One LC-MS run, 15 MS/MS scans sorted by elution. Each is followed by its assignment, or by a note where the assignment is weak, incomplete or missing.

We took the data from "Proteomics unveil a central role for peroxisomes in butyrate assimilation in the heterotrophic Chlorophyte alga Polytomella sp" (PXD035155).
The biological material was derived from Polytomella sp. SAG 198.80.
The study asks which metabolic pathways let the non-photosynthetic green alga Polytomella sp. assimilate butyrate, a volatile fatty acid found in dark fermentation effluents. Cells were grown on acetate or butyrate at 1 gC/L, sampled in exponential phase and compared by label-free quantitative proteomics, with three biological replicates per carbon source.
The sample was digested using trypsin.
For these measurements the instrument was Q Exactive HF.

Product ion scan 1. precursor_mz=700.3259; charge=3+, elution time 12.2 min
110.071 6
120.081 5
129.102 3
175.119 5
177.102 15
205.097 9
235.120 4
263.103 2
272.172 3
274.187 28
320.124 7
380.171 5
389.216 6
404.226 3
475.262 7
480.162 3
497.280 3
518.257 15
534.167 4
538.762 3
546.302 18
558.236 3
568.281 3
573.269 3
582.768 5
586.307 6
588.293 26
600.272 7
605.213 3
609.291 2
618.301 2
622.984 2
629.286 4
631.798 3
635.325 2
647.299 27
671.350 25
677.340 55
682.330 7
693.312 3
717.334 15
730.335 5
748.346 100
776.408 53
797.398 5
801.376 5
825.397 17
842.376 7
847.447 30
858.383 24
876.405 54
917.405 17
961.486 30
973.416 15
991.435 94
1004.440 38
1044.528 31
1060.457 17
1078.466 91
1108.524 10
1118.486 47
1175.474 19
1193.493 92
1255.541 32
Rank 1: HPYVAQFHNSAEEPVC[Carbamidomethyl]GR with an M+1 precursor
P(correct): 99%
Other candidates: none close
PTMs: carbamidomethylation on C16
Chemical formula: C91H132N28O28S
Calculated monoisotopic mass: 2096.9487 Da
Bonds covered: 10 of 17
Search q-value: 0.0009
Source protein: Mitogen-activated protein kinase (PPAR00522_LOCUS16724, A0A7S0VD35)
Order not fixed by the main ion series: H1-P2, Y3-V4, Q6-F7, A11-E12, P14-G17
What each peak is:
110.071	imm. H
120.081	imm. F
175.119	y1
235.120	b2
380.171	b3-H2O
538.762	b9-H2O^2
568.281	b5
582.768	b10-NH3^2
588.293	y5
693.312	y12-NH3^2
717.334	y6
801.376	y14^2
825.397	b7-H2O
842.376	y15-NH3^2
917.405	y8
1004.440	y9
1118.486	y10
1255.541	y11

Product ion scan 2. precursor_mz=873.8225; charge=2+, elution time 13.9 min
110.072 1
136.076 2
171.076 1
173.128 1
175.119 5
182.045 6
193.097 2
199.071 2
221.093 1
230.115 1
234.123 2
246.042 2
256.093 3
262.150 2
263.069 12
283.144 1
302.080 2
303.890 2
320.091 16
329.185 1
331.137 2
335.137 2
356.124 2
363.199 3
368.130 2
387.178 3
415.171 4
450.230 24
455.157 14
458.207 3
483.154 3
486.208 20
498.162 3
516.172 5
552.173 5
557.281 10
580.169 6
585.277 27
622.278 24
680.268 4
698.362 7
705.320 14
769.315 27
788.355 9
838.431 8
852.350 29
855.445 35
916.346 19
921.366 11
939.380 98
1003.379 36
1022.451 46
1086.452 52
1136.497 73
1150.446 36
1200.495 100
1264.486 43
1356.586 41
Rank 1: DM[Oxidation]GYNFSMM[Dioxidation]GDSTSR
P(correct): 50%
Other candidates: DM[Oxidation]GYNFSM[Dioxidation]MGDSTSR (prob. 40%)
Source protein: H(+)-transporting two-sector ATPase (PPAR00522_LOCUS7494, A0A6U0VAK8)
What each peak is under the best match:
136.076	imm. Y
175.119	y1
199.071	b2-CH4SO
256.093	b3-CH4SO
262.150	y2
263.069	b2
302.080	b3-H2O
320.091	b3
363.199	y3
368.130	internal-M[Oxidation]GY
450.230	y4
455.157	a4
483.154	b4
580.169	b5-NH3
622.278	y6
680.268	b6-CH4SO
916.346	y8
1003.379	y9
1150.446	y10
1264.486	y11

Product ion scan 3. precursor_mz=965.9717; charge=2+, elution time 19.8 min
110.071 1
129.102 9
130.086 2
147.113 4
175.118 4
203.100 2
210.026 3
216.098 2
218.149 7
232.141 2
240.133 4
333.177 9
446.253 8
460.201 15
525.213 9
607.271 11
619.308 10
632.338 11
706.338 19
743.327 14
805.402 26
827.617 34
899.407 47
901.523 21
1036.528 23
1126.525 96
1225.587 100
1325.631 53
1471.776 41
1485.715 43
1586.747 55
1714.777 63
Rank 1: SEKDFVVVQGTGSEIDAK with a sodium ion in place of a proton (+21.982 Da); the site is not settled
P(correct): 90%
Other candidates: none close
Source protein: Phosphate acetyltransferase (PPAR00522_LOCUS16379, A0A7S0VCB8)
What each peak is:
129.102	y1-H2O
130.086	y1-NH3
147.113	y1
216.098	internal-GTG
218.149	y2
333.177	y3
446.253	y4
460.201	b4
607.271	b5
706.338	b6
805.402	b7
899.407	y9
1126.525	y11
1225.587	y12
1586.747	y15

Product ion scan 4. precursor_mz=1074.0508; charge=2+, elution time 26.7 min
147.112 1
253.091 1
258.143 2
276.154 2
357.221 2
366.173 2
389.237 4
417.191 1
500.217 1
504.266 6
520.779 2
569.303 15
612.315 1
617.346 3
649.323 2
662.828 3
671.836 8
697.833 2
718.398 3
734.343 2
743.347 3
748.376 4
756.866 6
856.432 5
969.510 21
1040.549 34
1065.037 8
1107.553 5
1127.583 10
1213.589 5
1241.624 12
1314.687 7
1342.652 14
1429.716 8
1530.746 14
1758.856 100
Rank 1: VTRPDC[Propionamide]ILASNTSTIDIEK
P(correct): 90%
Other candidates: none close
PTMs: propionamide on C6
Chemical formula: C90H155N25O33S
Calculated monoisotopic mass: 2146.0940 Da
Bonds covered: 15 of 18
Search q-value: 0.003
Source protein: 3-hydroxyacyl-CoA dehydrogenase (PPAR00522_LOCUS4198, A0A7S0UTE4)
Order not fixed by the main ion series: V1-R3, P4-D5
What each peak is:
147.112	y1
258.143	y2-H2O
276.154	y2
357.221	b3
389.237	y3
500.217	internal-PDC[Propionamide]I
504.266	y4
520.779	b9^2
569.303	b5
612.315	b11-H2O^2
617.346	y5
662.828	b12-H2O^2
671.836	b12^2
718.398	y6
743.347	b6
756.866	b14-H2O^2
856.432	b7
969.510	b8
1040.549	b9
1065.037	p-H2O^2
1107.553	y10
1127.583	b10
1241.624	b11
1342.652	b12
1429.716	b13
1530.746	b14
1758.856	b16

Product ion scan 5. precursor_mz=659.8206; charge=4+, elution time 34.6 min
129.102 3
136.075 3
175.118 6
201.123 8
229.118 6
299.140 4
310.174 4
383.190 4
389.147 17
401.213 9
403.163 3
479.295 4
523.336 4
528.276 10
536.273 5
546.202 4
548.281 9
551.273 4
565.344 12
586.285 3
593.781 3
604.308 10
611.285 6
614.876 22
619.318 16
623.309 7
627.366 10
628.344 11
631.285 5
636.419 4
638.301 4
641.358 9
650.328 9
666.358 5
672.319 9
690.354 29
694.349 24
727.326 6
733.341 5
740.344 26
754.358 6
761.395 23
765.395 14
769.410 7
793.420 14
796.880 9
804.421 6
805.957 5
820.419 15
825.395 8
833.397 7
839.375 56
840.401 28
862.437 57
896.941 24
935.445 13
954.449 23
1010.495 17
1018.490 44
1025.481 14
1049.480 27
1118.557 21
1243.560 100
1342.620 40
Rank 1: LC[Carbamidomethyl]DLVGADISLHVGHNC[Propionamide]AAAFPER
P(correct): 90%
Other candidates: none close
PTMs: carbamidomethylation on C2 and propionamide on C17
Chemical formula: C113H178N34O35S2
Calculated monoisotopic mass: 2635.2635 Da
Bonds covered: 18 of 23
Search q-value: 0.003
Source protein: 3-hydroxyacyl-CoA dehydrogenase (PPAR00522_LOCUS4198, A0A7S0UTE4)
Order not fixed by the main ion series: L1-D3, L4-V5, G6-A7, P22-E23
What each peak is:
175.118	y1
201.123	internal-IS
229.118	internal-DL
389.147	b3
401.213	y3
548.281	y4
593.781	y10^2
619.318	y5
690.354	y6
740.344	y13^2
761.395	y7
796.880	y14^2
840.401	y15^2
896.941	y16^2
935.445	y8
954.449	y17^2
1018.490	y19^2
1049.480	y9
1243.560	y11
1342.620	y12

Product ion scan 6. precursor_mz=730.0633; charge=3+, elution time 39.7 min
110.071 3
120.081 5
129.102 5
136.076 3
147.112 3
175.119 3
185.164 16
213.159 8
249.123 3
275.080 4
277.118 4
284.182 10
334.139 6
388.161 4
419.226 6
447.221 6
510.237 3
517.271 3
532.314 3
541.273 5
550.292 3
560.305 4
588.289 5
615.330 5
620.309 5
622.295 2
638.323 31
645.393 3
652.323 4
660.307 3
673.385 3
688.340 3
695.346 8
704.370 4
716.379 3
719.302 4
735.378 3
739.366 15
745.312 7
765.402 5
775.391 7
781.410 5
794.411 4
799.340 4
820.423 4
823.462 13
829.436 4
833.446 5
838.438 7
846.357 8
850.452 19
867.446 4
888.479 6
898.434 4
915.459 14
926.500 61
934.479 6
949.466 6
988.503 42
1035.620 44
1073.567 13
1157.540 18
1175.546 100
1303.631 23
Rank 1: none found

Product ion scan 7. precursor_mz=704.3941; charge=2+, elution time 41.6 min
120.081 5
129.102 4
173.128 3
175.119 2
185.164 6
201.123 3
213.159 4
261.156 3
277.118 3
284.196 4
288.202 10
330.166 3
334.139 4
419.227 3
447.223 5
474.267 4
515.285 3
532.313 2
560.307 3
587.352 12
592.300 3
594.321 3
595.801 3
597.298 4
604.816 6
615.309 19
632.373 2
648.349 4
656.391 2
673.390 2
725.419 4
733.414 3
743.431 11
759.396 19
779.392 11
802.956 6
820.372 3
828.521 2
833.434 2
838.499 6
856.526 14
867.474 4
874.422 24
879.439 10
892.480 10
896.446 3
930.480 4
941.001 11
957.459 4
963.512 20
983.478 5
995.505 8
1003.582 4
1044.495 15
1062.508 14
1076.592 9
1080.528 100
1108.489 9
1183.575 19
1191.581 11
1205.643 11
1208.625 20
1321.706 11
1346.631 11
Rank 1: SIEIAIMTTEGLK with an M+2 precursor
P(correct): 80%
Other candidates: none close
What each peak is:
129.102	y1-H2O
173.128	a2
201.123	b2
330.166	b3
594.321	y11-H2O^2
648.349	y6
779.392	y7
892.480	y8
963.512	y9
1076.592	y10
1205.643	y11

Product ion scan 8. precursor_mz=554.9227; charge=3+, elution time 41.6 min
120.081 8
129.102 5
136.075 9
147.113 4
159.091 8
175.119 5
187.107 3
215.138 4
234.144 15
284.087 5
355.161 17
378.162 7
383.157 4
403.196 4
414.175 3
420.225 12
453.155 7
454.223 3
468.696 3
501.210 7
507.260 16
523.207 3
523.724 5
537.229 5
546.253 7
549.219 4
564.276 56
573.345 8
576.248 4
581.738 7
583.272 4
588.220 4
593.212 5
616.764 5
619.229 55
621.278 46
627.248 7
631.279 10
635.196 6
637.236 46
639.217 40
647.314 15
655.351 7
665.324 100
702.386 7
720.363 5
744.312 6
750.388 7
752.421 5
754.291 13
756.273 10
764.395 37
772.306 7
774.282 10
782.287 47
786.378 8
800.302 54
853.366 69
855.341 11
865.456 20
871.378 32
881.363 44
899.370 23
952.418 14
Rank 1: EGDVVDYVVTGSWSK + a sodium ion in place of a proton (+21.982 Da) (site open)
P(correct): 90%
Other candidates: none close
Source protein: Phosphoserine aminotransferase (PPAR00522_LOCUS22059, A0A7S0VRF6)
What each peak is:
129.102	y1-H2O
136.075	imm. Y
147.113	y1
159.091	imm. W
234.144	y2
284.087	b3-H2O
383.157	b4-H2O
403.196	y3-NH3
420.225	y3
507.260	y4
564.276	y5
619.229	b6-H2O
637.236	b6
647.314	y6-H2O
665.324	y6
764.395	y7
772.306	a7
782.287	b7-H2O
800.302	b7
871.378	a8
881.363	b8-H2O
899.370	b8

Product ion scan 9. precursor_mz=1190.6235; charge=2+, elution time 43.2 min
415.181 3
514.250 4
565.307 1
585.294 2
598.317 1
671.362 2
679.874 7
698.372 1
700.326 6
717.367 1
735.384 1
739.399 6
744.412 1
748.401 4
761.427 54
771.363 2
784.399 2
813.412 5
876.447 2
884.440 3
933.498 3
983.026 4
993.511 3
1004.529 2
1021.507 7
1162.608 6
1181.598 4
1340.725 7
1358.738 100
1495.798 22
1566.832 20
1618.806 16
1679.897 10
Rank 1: DLADVWLAHPVGTKDPVFVSGR with an M+1 precursor
P(correct): 90%
Other candidates: none close
PTMs: none
Chemical formula: C109H167N29O31
Calculated monoisotopic mass: 2378.2383 Da
Bonds covered: 10 of 21
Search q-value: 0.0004
Source protein: GST N-terminal domain-containing protein (PPAR00522_LOCUS17437, A0A7S0VEM9)
Order not fixed by the main ion series: D1-D4, P10-V11, G12-K14, P16-V17, F18-R22
What each peak is:
415.181	b4
514.250	b5
565.307	y5
598.317	internal-PVGTKD
671.362	y13-NH3^2
679.874	y13^2
700.326	b6
739.399	y14-H2O^2
748.401	y14^2
761.427	y7
813.412	b7
876.447	y8
884.440	b8
933.498	y17^2
983.026	y18^2
993.511	a9
1021.507	b9
1162.608	y11
1181.598	p-NH3^2
1340.725	y13-H2O
1358.738	y13
1495.798	y14
1566.832	y15
1618.806	b15
1679.897	y16

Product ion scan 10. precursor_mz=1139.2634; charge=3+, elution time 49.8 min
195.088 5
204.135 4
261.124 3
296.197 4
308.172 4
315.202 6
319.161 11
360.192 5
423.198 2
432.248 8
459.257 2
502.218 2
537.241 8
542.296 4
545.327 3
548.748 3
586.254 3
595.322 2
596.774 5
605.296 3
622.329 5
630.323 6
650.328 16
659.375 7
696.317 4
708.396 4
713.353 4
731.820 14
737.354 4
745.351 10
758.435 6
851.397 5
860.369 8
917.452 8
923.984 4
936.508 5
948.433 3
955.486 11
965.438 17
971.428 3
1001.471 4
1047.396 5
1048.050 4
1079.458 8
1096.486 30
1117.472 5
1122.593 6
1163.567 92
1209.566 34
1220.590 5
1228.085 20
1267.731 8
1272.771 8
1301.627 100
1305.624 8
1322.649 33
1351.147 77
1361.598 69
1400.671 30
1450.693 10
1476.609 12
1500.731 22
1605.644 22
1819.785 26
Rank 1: GHLDNISNNMLIGAINIDNEKPNAVVNLLN[Deamidated]GK
P(correct): 98%
Other candidates: none close
PTMs: deamidation on N30
Chemical formula: C146H243N43O49S
Calculated monoisotopic mass: 3414.7566 Da
Bonds covered: 19 of 31
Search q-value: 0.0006
Order not fixed by the main ion series: G1-H2, G13-A14, I15-E20, K21-V25, G31-K32
What each peak is:
195.088	b2
204.135	y2
308.172	b3
319.161	y3
423.198	b4
432.248	y4
537.241	b5
545.327	y5
548.748	b10^2
595.322	internal-PNAVVN
596.774	b11-NH3^2
605.296	b11^2
622.329	a6
650.328	b6
659.375	y6
737.354	b7
758.435	y7
851.397	b8
948.433	b9-NH3
965.438	b9
1079.458	b10-NH3
1096.486	b10
1122.593	y11-NH3
1209.566	b11
1267.731	y12
1305.624	b12-NH3
1322.649	b12
1450.693	b14

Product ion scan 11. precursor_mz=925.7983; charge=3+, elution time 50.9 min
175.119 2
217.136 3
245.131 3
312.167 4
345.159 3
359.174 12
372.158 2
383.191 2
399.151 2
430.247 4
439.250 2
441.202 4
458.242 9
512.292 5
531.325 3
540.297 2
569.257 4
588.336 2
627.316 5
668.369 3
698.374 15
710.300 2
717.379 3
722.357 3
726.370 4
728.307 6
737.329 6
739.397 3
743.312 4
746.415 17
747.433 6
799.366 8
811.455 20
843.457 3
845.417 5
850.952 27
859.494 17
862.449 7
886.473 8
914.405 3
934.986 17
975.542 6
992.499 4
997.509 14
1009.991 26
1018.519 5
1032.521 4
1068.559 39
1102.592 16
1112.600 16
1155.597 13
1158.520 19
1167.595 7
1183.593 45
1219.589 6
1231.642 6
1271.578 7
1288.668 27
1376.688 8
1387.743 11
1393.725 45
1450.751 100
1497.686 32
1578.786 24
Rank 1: GADVADDVC[Carbamidomethyl]VGAGTVVGEGSVLSQSVIGR with an M+1 precursor
P(correct): 65%
Other candidates: none close
What each peak is:
175.119	y1
430.247	y8^2
531.325	y5
743.312	b8
746.415	y7
859.494	y8
1102.592	y11
1231.642	y12
1288.668	y13
1387.743	y14

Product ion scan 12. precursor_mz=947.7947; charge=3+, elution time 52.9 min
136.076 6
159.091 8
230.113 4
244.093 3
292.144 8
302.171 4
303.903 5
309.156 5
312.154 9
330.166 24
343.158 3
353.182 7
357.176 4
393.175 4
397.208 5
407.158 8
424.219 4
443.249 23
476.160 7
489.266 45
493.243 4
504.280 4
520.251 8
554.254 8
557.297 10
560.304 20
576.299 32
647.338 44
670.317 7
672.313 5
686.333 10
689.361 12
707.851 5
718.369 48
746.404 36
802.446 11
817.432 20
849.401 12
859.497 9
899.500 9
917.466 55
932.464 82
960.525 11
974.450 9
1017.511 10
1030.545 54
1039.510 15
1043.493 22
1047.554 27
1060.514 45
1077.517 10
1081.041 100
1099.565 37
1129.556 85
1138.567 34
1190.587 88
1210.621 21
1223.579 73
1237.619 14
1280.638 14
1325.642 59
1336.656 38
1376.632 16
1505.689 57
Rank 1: SAAYKPALDIC[Carbamidomethyl]WEIYQDVASGNEIK
P(correct): 99%
Other candidates: none close
PTMs: carbamidomethylation on C11
Chemical formula: C127H193N31O41S
Calculated monoisotopic mass: 2840.3691 Da
Bonds covered: 15 of 24
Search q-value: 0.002
Source protein: Acetohydroxy-acid reductoisomerase (PPAR00522_LOCUS1196, A0A7S0UNF4)
Peptide ends: one end was not made by the enzyme
Order not fixed by the main ion series: S1-A3, K5-A7, W12-E13, G21-K25
What each peak is:
136.076	imm. Y
159.091	imm. W
230.113	b3
244.093	internal-QD
343.158	internal-QDV
357.176	internal-NEI
393.175	b4
397.208	internal-PALD
476.160	internal-C[Carbamidomethyl]WE
560.304	y5
647.338	y6
670.317	internal-PALDIC[Carbamidomethyl]
689.361	b7
718.369	y7
802.446	b8
817.432	y8
917.466	b9
932.464	y9
1030.545	b10
1043.493	y10-NH3
1060.514	y10
1190.587	b11
1223.579	y11
1336.656	y12
1505.689	b13

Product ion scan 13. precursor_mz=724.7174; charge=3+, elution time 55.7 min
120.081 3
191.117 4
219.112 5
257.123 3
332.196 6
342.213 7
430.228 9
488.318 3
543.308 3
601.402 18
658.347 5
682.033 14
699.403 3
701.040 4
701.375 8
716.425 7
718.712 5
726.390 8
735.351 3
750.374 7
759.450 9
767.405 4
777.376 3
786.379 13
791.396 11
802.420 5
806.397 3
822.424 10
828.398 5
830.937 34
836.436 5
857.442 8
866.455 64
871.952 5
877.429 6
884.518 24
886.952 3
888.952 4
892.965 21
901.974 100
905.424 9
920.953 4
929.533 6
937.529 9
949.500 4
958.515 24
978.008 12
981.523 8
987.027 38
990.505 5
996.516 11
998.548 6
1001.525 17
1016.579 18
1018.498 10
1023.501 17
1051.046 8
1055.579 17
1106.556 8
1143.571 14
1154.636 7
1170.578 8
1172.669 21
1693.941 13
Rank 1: no peptide assigned

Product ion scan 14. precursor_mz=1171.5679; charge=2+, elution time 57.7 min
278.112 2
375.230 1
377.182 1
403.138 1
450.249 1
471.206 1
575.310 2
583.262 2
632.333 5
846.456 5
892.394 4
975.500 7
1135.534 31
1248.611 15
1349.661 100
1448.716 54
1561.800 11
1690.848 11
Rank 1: YNVC[Carbamidomethyl]NQLVTLC[Carbamidomethyl]ETLGAEVTR with an M+2 precursor
P(correct): 95%
Other candidates: none close
PTMs: carbamidomethylation on C4 and carbamidomethylation on C11
Chemical formula: C98H162N28O34S2
Calculated monoisotopic mass: 2339.1250 Da
Bonds covered: 12 of 19
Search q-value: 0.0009
Source protein: TOG domain-containing protein (PPAR00522_LOCUS3830, A0A7S0Y9B7)
Order not fixed by the main ion series: Y1-N2, C4-Q6, T13-L14, A16-E17, V18-R20
What each peak is:
278.112	b2
375.230	y3
377.182	b3
403.138	internal-C[Carbamidomethyl]NQ
575.310	y5
632.333	y6
846.456	y8
892.394	b7
975.500	y9
1135.534	y10
1248.611	y11
1349.661	y12
1448.716	y13
1561.800	y14

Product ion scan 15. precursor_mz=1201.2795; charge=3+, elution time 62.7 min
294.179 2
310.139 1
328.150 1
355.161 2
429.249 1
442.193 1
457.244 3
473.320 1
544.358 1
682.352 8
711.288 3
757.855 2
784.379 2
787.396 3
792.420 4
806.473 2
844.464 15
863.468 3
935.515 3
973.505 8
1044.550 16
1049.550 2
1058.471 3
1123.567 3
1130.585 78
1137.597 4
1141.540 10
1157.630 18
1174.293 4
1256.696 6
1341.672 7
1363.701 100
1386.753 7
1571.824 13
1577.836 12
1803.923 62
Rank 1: ISPQESGPDFIVAPPVYPETLPEAMEYVAGLKR with an M+1 precursor
P(correct): 90%
Other candidates: none close
PTMs: none
Chemical formula: C165H254N38O50S
Calculated monoisotopic mass: 3599.8222 Da
Bonds covered: 10 of 32
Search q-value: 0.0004
Source protein: HotDog ACOT-type domain-containing protein (PPAR00522_LOCUS14654, A0A7S0V8N1)
Order not fixed by the main ion series: I1-F10, I11-A13, P14-Y17, P18-E19, T20-L21, P22-E23, A24-M25, Y27-V28, G30-R33
What each peak is:
294.179	internal-PPV
310.139	internal-PET-H2O
328.150	internal-PET
355.161	internal-PQE
442.193	internal-SPQE
457.244	internal-PPVY
473.320	y4
544.358	y5
682.352	y12^2
806.473	y7
935.515	y8
1049.550	y9-NH3
1058.471	b10
1130.585	y20^2
1137.597	y10
1341.672	b13
1363.701	y12
1577.836	y14
1803.923	y16